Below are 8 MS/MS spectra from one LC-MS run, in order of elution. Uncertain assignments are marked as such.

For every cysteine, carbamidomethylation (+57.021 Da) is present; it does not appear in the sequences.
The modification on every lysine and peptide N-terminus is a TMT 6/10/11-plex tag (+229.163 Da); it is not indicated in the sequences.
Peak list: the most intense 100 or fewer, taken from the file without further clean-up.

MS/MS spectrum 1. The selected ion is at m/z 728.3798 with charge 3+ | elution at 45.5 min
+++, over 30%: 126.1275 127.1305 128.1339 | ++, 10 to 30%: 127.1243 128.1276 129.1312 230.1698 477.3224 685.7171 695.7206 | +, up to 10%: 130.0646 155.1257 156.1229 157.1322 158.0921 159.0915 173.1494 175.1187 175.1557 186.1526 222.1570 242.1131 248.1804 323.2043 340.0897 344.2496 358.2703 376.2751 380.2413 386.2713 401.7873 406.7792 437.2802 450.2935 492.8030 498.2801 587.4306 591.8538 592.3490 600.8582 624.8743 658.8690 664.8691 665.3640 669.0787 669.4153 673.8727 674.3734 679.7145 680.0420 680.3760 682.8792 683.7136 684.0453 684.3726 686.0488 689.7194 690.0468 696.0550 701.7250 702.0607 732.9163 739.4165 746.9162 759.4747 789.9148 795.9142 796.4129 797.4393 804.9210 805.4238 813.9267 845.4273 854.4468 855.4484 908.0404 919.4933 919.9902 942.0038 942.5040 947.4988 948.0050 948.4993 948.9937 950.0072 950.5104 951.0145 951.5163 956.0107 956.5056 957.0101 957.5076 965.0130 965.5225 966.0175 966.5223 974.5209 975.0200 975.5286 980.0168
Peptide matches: {"RKS[Phospho]STSGSDFDTK": "65%", "RKSS[Phospho]TSGSDFDTK": "15%", "RKSSTS[Phospho]GSDFDTK": "15%"}
These differ only in where the modification sits.
Annotation (top candidate): 126.1275 is tag reporter; 127.1243 is tag reporter; 127.1305 is tag reporter; 128.1276 is tag reporter; 128.1339 is tag reporter; 129.1312 is tag reporter; 230.1698 is intact tag; 376.2751 is y1; 386.2713 is b1; 406.7792 is b3-H3PO4++; 450.2935 is b4-H3PO4++; 477.3224 is y2; 592.3490 is y3; 673.8727 is b9-H3PO4++; 674.3734 is b9-H3PO4++ isotope; 695.7206 is precursor-H3PO4+++; 696.0550 is precursor-H3PO4+++ isotope; 739.4165 is y4; 804.9210 is b11-H3PO4++; 805.4238 is b11-H3PO4++ isotope; 854.4468 is y5; 855.4484 is y5 isotope

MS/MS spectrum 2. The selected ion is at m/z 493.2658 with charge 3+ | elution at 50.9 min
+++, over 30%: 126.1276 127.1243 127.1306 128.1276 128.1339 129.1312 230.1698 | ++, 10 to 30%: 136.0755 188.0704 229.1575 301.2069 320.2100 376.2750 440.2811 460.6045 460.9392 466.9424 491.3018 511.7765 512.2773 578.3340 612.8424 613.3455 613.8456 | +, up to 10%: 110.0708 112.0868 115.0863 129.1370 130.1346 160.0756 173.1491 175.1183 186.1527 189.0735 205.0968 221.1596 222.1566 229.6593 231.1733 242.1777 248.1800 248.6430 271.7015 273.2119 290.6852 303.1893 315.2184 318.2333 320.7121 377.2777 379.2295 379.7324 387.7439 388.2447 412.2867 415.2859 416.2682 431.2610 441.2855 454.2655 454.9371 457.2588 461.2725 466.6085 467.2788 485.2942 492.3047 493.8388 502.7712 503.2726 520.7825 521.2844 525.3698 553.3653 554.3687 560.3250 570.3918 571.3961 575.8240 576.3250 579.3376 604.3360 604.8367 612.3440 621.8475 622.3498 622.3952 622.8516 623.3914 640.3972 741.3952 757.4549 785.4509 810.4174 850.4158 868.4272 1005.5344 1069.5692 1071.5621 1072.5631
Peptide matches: {"ARLS[Phospho]YSDK": "99%"}
Annotation: 112.0868 is R-NH3 immonium; 126.1276 is tag reporter; 127.1243 is tag reporter; 127.1306 is tag reporter; 128.1276 is tag reporter; 128.1339 is tag reporter; 129.1312 is tag reporter; 129.1370 is tag reporter; 130.1346 is tag reporter; 136.0755 is Y immonium; 229.1575 is b2++; 229.6593 is b2++ isotope; 230.1698 is intact tag; 231.1733 is intact tag isotope; 273.2119 is a1; 301.2069 is b1; 320.2100 is b4-H3PO4++; 320.7121 is b4-H3PO4++ isotope; 376.2750 is y1; 377.2777 is y1 isotope; 440.2811 is b2-NH3; 441.2855 is b2-NH3 isotope; 460.6045 is precursor-H3PO4+++; 460.9392 is precursor-H3PO4+++ isotope; 461.2725 is precursor-H3PO4+++ 2nd isotope; 491.3018 is y2; 492.3047 is y2 isotope; 502.7712 is b7-H3PO4++; 503.2726 is b7-H3PO4++ isotope; 553.3653 is b3-NH3; 554.3687 is b3-NH3 isotope; 560.3250 is y3-H2O; 570.3918 is b3; 571.3961 is b3 isotope; 578.3340 is y3; 579.3376 is y3 isotope; 741.3952 is y4; 810.4174 is y5-H3PO4

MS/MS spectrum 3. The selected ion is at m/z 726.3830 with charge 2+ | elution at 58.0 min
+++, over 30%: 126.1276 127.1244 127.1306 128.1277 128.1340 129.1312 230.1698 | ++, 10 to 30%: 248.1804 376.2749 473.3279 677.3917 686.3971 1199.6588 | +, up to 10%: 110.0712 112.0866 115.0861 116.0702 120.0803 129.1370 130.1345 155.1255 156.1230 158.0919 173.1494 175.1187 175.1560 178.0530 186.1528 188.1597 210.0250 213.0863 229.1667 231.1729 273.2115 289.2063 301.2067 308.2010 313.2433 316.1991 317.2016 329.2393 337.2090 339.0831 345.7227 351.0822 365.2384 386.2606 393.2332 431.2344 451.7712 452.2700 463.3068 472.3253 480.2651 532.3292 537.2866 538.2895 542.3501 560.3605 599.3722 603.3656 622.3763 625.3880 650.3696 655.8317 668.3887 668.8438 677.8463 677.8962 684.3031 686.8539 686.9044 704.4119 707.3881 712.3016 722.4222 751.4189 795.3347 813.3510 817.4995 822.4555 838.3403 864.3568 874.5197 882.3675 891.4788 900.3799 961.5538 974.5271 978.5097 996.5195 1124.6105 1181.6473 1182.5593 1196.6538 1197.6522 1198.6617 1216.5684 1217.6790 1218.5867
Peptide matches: {"YSGLTAS[Phospho]SK": "98%"}
Annotation: 126.1276 is tag reporter; 127.1244 is tag reporter; 127.1306 is tag reporter; 128.1277 is tag reporter; 128.1340 is tag reporter; 129.1312 is tag reporter; 129.1370 is tag reporter; 130.1345 is tag reporter; 230.1698 is intact tag; 231.1729 is intact tag isotope; 365.2384 is a1; 376.2749 is y1; 393.2332 is b1; 452.2700 is a2; 463.3068 is y2; 480.2651 is b2; 532.3292 is y3-H3PO4; 537.2866 is b3; 538.2895 is b3 isotope; 603.3656 is y4-H3PO4; 622.3763 is a4; 650.3696 is b4; 677.3917 is precursor-H3PO4++; 677.8962 is precursor-H3PO4++ isotope; 704.4119 is y5-H3PO4; 751.4189 is b5; 817.4995 is y6-H3PO4; 822.4555 is b6; 874.5197 is y7-H3PO4; 891.4788 is b7-H3PO4; 961.5538 is y8-H3PO4; 978.5097 is b8-H3PO4

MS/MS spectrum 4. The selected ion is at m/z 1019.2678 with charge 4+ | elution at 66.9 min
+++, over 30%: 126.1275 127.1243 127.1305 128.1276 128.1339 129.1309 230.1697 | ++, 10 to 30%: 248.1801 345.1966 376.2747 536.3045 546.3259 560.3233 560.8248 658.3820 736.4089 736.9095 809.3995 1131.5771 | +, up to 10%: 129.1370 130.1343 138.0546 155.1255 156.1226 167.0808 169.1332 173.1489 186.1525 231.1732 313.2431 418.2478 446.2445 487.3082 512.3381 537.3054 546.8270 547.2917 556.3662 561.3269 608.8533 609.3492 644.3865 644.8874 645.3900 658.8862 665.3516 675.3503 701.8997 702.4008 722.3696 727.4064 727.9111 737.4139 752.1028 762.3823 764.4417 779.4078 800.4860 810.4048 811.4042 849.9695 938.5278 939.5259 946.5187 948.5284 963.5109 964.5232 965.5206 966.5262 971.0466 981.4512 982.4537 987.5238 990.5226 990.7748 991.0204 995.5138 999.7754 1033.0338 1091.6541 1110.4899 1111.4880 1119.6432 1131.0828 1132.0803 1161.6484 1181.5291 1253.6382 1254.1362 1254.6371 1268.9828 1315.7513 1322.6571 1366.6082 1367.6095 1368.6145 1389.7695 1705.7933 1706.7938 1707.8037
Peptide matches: {"DTTQSKPVSS[Phospho]PFPTKPLEGQAEGDSGECK": "98%"}
Annotation: 126.1275 is tag reporter; 127.1243 is tag reporter; 127.1305 is tag reporter; 128.1276 is tag reporter; 128.1339 is tag reporter; 129.1309 is tag reporter; 129.1370 is tag reporter; 130.1343 is tag reporter; 230.1697 is intact tag; 231.1732 is intact tag isotope; 345.1966 is b1; 376.2747 is y1; 418.2478 is a2; 446.2445 is b2; 536.3045 is y2; 537.3054 is y2 isotope; 547.2917 is b3; 556.3662 is int. PTK; 560.3233 is b6++; 560.8248 is b6++ isotope; 561.3269 is b6++ 2nd isotope; 608.8533 is b7++; 609.3492 is b7++ isotope; 658.3820 is b8++; 658.8862 is b8++ isotope; 665.3516 is y3; 675.3503 is b4; 701.8997 is b9++; 702.4008 is b9++ isotope; 722.3696 is y4; 736.4089 is b10-H3PO4++; 736.9095 is b10-H3PO4++ isotope; 737.4139 is b10-H3PO4++ 2nd isotope; 762.3823 is b5; 800.4860 is int. PFPTK; 809.3995 is y5; 810.4048 is y5 isotope; 811.4042 is y5 2nd isotope; 981.4512 is y7; 982.4537 is y7 isotope; 1110.4899 is y8; 1111.4880 is y8 isotope; 1119.6432 is b6; 1131.0828 is y17++; 1131.5771 is y17++ isotope; 1132.0803 is y17++ 2nd isotope; 1181.5291 is y9; 1315.7513 is b8; 1366.6082 is y11; 1367.6095 is y11 isotope; 1368.6145 is y11 2nd isotope; 1705.7933 is y14; 1706.7938 is y14 isotope; 1707.8037 is y14 2nd isotope

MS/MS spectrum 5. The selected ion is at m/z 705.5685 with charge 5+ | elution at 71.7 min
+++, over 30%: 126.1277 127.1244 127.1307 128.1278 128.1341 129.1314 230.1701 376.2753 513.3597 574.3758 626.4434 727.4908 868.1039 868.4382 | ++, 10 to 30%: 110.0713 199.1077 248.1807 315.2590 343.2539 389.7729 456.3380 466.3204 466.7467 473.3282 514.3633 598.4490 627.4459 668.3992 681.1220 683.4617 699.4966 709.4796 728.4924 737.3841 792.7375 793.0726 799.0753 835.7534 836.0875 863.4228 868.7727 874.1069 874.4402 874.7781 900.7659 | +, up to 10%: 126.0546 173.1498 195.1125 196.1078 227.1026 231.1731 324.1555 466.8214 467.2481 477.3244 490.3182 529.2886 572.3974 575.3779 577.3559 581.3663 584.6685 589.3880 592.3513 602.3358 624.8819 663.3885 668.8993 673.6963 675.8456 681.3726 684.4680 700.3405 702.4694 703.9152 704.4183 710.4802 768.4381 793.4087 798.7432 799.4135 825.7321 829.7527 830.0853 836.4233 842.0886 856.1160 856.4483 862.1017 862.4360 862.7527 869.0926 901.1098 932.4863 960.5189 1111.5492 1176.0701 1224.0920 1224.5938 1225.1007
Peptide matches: {"LLGLTPPEGGAGDRS[Phospho]EEEASSTEKPTK": "90%", "LLGLT[Phospho]PPEGGAGDRSEEEASSTEKPTK": "5%"}
These differ only in where the modification sits.
Annotation (top candidate): 126.1277 is tag reporter; 127.1244 is tag reporter; 127.1307 is tag reporter; 128.1278 is tag reporter; 128.1341 is tag reporter; 129.1314 is tag reporter; 230.1701 is intact tag; 231.1731 is intact tag isotope; 315.2590 is a1; 324.1555 is int. PPE; 343.2539 is b1; 376.2753 is y1; 456.3380 is b2; 466.3204 is y4++; 466.8214 is y4++ isotope; 477.3244 is y2; 513.3597 is b3; 514.3633 is b3 isotope; 574.3758 is y3; 575.3779 is y3 isotope; 581.3663 is y6++; 598.4490 is a4; 624.8819 is y7++; 626.4434 is b4; 627.4459 is b4 isotope; 668.3992 is y8++; 668.8993 is y8++ isotope; 699.4966 is a5; 703.9152 is y9++; 704.4183 is y9++ isotope; 709.4796 is b5-H2O; 710.4802 is b5-H2O isotope; 727.4908 is b5; 728.4924 is b5 isotope; 768.4381 is y10++; 900.7659 is y21+++

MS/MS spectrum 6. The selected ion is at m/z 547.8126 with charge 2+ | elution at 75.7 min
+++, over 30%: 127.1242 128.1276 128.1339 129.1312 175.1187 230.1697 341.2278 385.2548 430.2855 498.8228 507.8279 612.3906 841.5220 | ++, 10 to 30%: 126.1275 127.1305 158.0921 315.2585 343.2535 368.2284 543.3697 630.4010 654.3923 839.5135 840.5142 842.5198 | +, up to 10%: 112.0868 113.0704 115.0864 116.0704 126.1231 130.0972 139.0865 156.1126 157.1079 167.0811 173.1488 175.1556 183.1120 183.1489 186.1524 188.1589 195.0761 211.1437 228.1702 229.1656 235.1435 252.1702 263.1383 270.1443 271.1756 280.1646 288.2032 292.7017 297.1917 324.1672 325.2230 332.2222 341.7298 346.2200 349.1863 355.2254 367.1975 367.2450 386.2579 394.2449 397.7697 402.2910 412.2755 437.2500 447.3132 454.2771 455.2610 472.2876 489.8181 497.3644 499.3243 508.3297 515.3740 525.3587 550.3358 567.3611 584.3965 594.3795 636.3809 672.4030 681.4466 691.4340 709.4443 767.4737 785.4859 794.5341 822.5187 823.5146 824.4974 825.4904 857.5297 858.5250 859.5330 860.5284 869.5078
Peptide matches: {"LSLS[Phospho]PLR": "99%"}
Annotation: 112.0868 is R-NH3 immonium; 126.1231 is tag reporter; 126.1275 is tag reporter; 127.1242 is tag reporter; 127.1305 is tag reporter; 128.1276 is tag reporter; 128.1339 is tag reporter; 129.1312 is tag reporter; 157.1079 is y1-H2O; 158.0921 is y1-NH3; 175.1187 is y1; 183.1489 is int. PL-CO; 211.1437 is int. PL; 230.1697 is intact tag; 271.1756 is y2-NH3; 288.2032 is y2; 315.2585 is a1; 324.1672 is y5-H2O++; 343.2535 is b1; 367.2450 is y3-H2O; 368.2284 is y3-NH3; 385.2548 is y3; 386.2579 is y3 isotope; 402.2910 is a2; 412.2755 is b2-H2O; 430.2855 is b2; 454.2771 is y4-H3PO4; 498.8228 is precursor-H3PO4++; 499.3243 is precursor-H3PO4++ isotope; 515.3740 is a3; 525.3587 is b3-H2O; 543.3697 is b3; 567.3611 is y5-H3PO4; 612.3906 is b4-H3PO4; 654.3923 is y6-H3PO4; 709.4443 is b5-H3PO4

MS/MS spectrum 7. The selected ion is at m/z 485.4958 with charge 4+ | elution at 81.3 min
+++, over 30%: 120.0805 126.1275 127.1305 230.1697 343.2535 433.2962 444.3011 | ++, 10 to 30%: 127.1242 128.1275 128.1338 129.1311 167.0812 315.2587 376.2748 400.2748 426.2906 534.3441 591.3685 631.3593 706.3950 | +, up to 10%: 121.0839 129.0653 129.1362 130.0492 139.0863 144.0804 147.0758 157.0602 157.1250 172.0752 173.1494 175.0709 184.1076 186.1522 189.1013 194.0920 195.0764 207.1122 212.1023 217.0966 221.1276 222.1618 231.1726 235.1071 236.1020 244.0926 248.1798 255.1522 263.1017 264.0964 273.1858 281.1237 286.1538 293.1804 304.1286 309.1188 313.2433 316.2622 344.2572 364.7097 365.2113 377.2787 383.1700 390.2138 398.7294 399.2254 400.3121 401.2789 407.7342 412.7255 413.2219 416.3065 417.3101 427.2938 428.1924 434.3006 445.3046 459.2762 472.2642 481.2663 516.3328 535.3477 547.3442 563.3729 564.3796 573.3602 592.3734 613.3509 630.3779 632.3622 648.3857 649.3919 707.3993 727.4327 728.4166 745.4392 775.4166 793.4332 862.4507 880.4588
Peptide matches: {"LTFDSSFS[Phospho]PNTGK": "99%"}
Annotation: 120.0805 is F immonium; 121.0839 is F immonium isotope; 126.1275 is tag reporter; 127.1242 is tag reporter; 127.1305 is tag reporter; 128.1275 is tag reporter; 128.1338 is tag reporter; 129.1311 is tag reporter; 129.1362 is tag reporter; 147.0758 is int. SS-CO; 157.0602 is int. SS-H2O; 175.0709 is int. SS; 184.1076 is int. PN-CO; 207.1122 is int. SF-CO; 212.1023 is int. PN; 217.0966 is int. SF-H2O; 230.1697 is intact tag; 231.1726 is intact tag isotope; 235.1071 is int. SF; 263.1017 is int. FD; 315.2587 is a1; 316.2622 is a1 isotope; 343.2535 is b1; 344.2572 is b1 isotope; 364.7097 is y5-NH3++; 365.2113 is y5-NH3++ isotope; 376.2748 is y1; 377.2787 is y1 isotope; 407.7342 is y6-H3PO4++; 416.3065 is a2; 417.3101 is a2 isotope; 426.2906 is b2-H2O; 427.2938 is b2-H2O isotope; 433.2962 is y2; 434.3006 is y2 isotope; 444.3011 is b2; 445.3046 is b2 isotope; 481.2663 is y7-H3PO4++; 516.3328 is y3-H2O; 534.3441 is y3; 535.3477 is y3 isotope; 563.3729 is a3; 564.3796 is a3 isotope; 573.3602 is b3-H2O; 591.3685 is b3; 592.3734 is b3 isotope; 630.3779 is y4-H2O; 631.3593 is y4-NH3; 632.3622 is y4-NH3 isotope; 648.3857 is y4; 649.3919 is y4 isotope; 706.3950 is b4; 707.3993 is b4 isotope; 727.4327 is y5-H2O; 728.4166 is y5-NH3; 745.4392 is y5; 775.4166 is b5-H2O; 793.4332 is b5; 862.4507 is b6-H2O; 880.4588 is b6

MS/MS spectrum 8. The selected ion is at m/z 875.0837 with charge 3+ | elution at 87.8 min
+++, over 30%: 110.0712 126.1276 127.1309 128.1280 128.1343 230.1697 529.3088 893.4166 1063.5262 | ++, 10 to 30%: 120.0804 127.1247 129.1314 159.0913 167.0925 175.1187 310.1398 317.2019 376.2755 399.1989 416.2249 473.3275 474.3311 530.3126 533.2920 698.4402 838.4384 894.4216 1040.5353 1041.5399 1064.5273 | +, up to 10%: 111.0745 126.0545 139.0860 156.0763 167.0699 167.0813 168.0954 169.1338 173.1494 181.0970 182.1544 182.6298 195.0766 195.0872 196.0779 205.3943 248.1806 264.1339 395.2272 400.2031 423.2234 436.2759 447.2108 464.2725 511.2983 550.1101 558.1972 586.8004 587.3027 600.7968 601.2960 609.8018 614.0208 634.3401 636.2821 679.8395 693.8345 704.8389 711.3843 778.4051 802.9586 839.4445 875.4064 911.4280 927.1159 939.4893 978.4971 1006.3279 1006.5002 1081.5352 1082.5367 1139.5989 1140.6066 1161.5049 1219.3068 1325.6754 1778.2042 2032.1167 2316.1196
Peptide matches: {"SFS[Phospho]TGSDLGHWVTTPPDIPGSR": "60%", "SFSTGS[Phospho]DLGHWVTTPPDIPGSR": "25%", "SFST[Phospho]GSDLGHWVTTPPDIPGSR": "10%"}
These differ only in where the modification sits.
Annotation (top candidate): 110.0712 is H immonium; 111.0745 is H immonium isotope; 120.0804 is F immonium; 126.1276 is tag reporter; 127.1247 is tag reporter; 127.1309 is tag reporter; 128.1280 is tag reporter; 128.1343 is tag reporter; 129.1314 is tag reporter; 159.0913 is W immonium; 167.0925 is int. GH-CO; 168.0954 is int. GH-CO isotope; 175.1187 is y1; 195.0872 is int. GH; 230.1697 is intact tag; 310.1398 is int. PPD; 317.2019 is b1; 399.1989 is y4-NH3; 400.2031 is y4-NH3 isotope; 416.2249 is y4; 423.2234 is int. PPDI; 436.2759 is a2; 464.2725 is b2; 511.2983 is y5-H2O; 529.3088 is y5; 530.3126 is y5 isotope; 533.2920 is b3-H3PO4; 600.7968 is b10-H3PO4++; 601.2960 is b10-H3PO4++ isotope; 634.3401 is b4-H3PO4; 693.8345 is b11-H3PO4++; 838.4384 is y8; 839.4445 is y8 isotope; 939.4893 is y9; 1006.5002 is b8-H3PO4; 1040.5353 is y10; 1041.5399 is y10 isotope; 1063.5262 is b9-H3PO4; 1064.5273 is b9-H3PO4 isotope; 1139.5989 is y11; 1140.6066 is y11 isotope; 1161.5049 is b9; 1325.6754 is y12

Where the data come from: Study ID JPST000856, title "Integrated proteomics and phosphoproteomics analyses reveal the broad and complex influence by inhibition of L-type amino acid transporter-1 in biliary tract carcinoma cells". The sample comes from Homo sapiens. Sample conditions: strain: HuCCT1; material: biliary tract cancer cells; extract: IMAC phosphopeptide enrichment. Proteins were digested with trypsin. Note that the instrument was Q Exactive.